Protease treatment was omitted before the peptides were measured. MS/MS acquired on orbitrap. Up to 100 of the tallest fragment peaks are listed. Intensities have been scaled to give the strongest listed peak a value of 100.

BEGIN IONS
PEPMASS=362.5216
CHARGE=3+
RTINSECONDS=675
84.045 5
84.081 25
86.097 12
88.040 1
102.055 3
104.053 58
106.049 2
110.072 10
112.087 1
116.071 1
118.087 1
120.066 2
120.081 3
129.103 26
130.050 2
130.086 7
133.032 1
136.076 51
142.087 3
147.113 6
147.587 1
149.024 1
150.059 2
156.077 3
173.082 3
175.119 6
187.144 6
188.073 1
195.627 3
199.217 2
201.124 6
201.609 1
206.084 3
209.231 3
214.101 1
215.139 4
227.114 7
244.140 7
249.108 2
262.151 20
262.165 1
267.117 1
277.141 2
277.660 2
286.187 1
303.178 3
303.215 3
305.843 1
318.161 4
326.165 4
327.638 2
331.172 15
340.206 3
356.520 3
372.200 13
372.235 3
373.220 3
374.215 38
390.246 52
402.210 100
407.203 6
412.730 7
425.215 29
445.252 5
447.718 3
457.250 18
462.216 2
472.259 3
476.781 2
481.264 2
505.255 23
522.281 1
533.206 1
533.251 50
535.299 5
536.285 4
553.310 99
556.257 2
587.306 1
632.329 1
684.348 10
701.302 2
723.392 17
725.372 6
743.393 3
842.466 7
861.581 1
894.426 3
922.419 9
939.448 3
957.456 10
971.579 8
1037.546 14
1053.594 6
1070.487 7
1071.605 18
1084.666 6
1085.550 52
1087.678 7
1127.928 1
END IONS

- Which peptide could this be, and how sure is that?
  SRSAMYSRK 99%

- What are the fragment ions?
  b4+	402.210
y4+	553.310
immonium M	104.053
y3+	390.246
precursor+	1085.550
immonium Y	136.076
b5+	533.251
a4+	374.215
y1-H2O+	129.103
immonium K-NH3	84.081
a5+	505.255
b3+	331.172
y5+	684.348
b8-NH3+	922.419
y1-NH3+	130.086
b2+	244.140
b2-NH3+	227.114
int YSR	407.203
y1+	147.113
y4-H2O+	535.299
y4-NH3+	536.285
precursor-H2O+++	356.520
y3-NH3+	373.220
b8+	939.448
y2+	303.215
y3++	195.627
y3-H2O+	372.235
a3+	303.178
b4++	201.609
immonium R-NH3	112.087
y2-NH3+	286.187